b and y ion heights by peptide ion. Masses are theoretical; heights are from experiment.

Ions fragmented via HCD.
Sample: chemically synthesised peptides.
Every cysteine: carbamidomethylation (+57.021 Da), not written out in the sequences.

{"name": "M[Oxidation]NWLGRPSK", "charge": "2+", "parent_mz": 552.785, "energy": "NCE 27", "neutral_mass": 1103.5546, "peakList": [[147.1128,11,"y1+"],[262.0856,58,"b2+"],[331.1976,32,"y3+"],[422.2454,11,"y7++"],[448.1649,74,"b3+"],[479.2669,11,"y8++"],[487.2987,5,"y4+"],[544.3202,79,"y5+"],[561.2490,11,"b4+"],[657.4042,100,"y6+"],[774.3716,21,"b6+"],[843.4835,58,"y7+"],[957.5265,11,"y8+"]]}

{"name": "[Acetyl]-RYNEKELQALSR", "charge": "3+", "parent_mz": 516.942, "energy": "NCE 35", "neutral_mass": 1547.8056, "peakList": [[175.1190,22,"y1+"],[199.1190,17,"b1+"],[262.1510,17,"y2+"],[287.6690,1,"y5++"],[344.2110,2,"y6++"],[362.1823,4,"b2+"],[367.1850,3,"b5++"],[375.2350,27,"y3+"],[431.7063,53,"b6++"],[446.2722,100,"y4+"],[472.7798,3,"y8++"],[476.2252,28,"b3+"],[488.2484,19,"b7++"],[552.2776,4,"b8++"],[574.3307,75,"y5+"],[587.7962,1,"b9++"],[605.2678,65,"b4+"],[687.4148,56,"y6+"],[733.3628,32,"b5+"],[816.4574,33,"y7+"],[862.4053,18,"b6+"],[944.5524,2,"y8+"],[975.4894,3,"b7+"]]}

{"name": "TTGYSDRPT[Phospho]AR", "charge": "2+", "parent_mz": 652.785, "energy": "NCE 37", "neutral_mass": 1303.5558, "peakList": [[175.1190,83,"y1+"],[203.1026,51,"b2+"],[246.1561,100,"y2+"],[260.1241,19,"b3+"],[781.3475,58,"b7+"],[882.3829,21,"y7+"],[1102.4678,21,"y9+"]]}

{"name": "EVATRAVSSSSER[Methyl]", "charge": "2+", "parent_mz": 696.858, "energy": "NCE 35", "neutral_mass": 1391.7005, "peakList": [[189.1346,100,"y1+"],[229.1183,25,"b2+"],[383.1905,11,"y7++"],[405.2092,4,"y3+"],[496.7596,5,"y9++"],[538.2725,4,"b11++"],[547.2834,3,"y10++"],[557.3042,16,"b5+"],[579.2733,13,"y5+"],[582.8020,13,"y11++"],[628.3413,5,"b6+"],[632.3362,92,"y12++"],[666.3053,60,"y6+"],[727.4097,11,"b7+"],[765.3737,33,"y7+"],[814.4418,3,"b8+"],[836.4108,69,"y8+"],[901.4738,6,"b9+"],[988.5058,10,"b10+"],[1075.5378,17,"b11+"],[1204.5804,54,"b12+"]]}

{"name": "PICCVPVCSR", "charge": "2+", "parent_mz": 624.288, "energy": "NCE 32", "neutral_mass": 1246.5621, "peakList": [[175.1190,4,"y1+"],[211.1441,22,"b2+"],[262.1510,2,"y2+"],[371.1747,18,"b3+"],[422.1816,5,"y3+"],[519.2199,10,"y8++"],[521.2501,2,"y4+"],[531.2054,10,"b4+"],[618.3028,100,"y5+"],[630.2738,3,"b5+"],[717.3712,23,"y6+"],[877.4019,35,"y7+"],[1037.4325,95,"y8+"],[1150.5166,12,"y9+"]]}

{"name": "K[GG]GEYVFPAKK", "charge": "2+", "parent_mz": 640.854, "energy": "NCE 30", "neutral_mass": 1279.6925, "peakList": [[147.1128,30,"y1+"],[275.2078,21,"y2+"],[300.1666,13,"b2+"],[346.2449,9,"y3+"],[426.7525,3,"y7++"],[429.2092,25,"b3+"],[443.2976,100,"y4+"],[590.3661,52,"y5+"],[592.2725,17,"b4+"],[689.4344,19,"y6+"],[691.3409,30,"b5+"],[838.4094,47,"b6+"],[852.4978,38,"y7+"],[981.5404,30,"y8+"],[1006.4993,16,"b8+"],[1038.5619,46,"y9+"],[1134.5942,3,"b9+"]]}

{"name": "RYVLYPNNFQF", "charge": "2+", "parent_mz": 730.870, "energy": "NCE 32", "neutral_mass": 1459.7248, "peakList": [[166.0863,10,"y1+"],[294.1448,7,"y2+"],[320.1717,1,"b2+"],[419.2401,6,"b3+"],[441.2133,2,"y3+"],[453.7452,2,"b7++"],[510.7667,6,"b8++"],[532.3242,25,"b4+"],[584.3009,7,"b9++"],[695.3875,100,"b5+"],[766.3519,10,"y6+"],[906.4832,17,"b7+"],[929.4152,2,"y7+"],[1020.5261,35,"b8+"],[1167.5946,13,"b9+"],[1295.6531,2,"b10+"]]}

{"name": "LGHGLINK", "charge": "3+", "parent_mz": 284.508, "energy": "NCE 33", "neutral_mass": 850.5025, "peakList": [[147.1128,71,"y1+"],[154.5895,5,"b3++"],[171.1128,12,"b2+"],[244.1656,43,"y4++"],[261.1557,97,"y2+"],[308.1717,38,"b3+"],[341.2057,21,"y6++"],[365.1932,100,"b4+"],[374.2398,21,"y3+"],[478.2773,31,"b5+"],[487.3239,5,"y4+"],[544.3453,29,"y5+"]]}